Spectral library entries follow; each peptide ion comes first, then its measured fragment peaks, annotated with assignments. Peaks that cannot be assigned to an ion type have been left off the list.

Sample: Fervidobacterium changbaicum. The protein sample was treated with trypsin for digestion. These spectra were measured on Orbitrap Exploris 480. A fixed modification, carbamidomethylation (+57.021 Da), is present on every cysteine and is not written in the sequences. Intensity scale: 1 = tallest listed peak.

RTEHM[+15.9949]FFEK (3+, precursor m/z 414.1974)
120.0811 | 0.813 immonium F; 129.1023 | 1.000 y1-H2O+;
130.0861 | 0.780 y1-NH3+; 147.1123 | 0.714 y1+;
262.6332 | 0.921 b4++; 336.1498 | 0.679 b5++;
387.1991 | 0.749 b3+; 392.8660 | 0.411 precursor-CH4SO+++;
524.2523 | 0.546 b4+; 570.2960 | 0.334 y4+
Chance of being right: 98%